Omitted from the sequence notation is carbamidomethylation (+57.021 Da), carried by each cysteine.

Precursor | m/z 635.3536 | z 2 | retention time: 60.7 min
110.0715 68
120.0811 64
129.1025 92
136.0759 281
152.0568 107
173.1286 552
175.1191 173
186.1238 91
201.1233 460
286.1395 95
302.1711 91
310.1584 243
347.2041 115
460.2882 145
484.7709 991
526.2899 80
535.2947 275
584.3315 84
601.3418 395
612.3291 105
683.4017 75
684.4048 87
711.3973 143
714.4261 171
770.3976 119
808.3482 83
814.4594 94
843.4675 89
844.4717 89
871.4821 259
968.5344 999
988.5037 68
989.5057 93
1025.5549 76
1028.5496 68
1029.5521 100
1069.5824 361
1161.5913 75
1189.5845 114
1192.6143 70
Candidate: TVTPGK(bio)LATR
Estimated confidence: 90%
Competing matches: none found
PTMs: biotinylation on K6 | Formula: C55H96N16O16S | Precursor error: +1.2 ppm | Matched intensity: 59% | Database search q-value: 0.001 | Protein match: Proliferation marker protein Ki-67 (Mki67, E9PVX6) | Taxon: Mus musculus | Measured neutral mass: 1268.693 Da
Marked peaks: {"175.1191": "y1", "347.2041": "y3", "460.2882": "y4", "814.4594": "y5", "871.4821": "y6", "968.5344": "y7", "484.7709": "y7^2", "1069.5824": "y8", "535.2947": "y8^2", "201.1233": "b2", "302.1711": "b3", "526.2899": "y8-H2O^2", "173.1286": "a2"}

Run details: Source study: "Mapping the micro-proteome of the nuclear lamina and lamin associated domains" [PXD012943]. The sample was taken from Mus musculus. Digested with trypsin. Mass spectrometer: LTQ Orbitrap. Fragmentation method: HCD.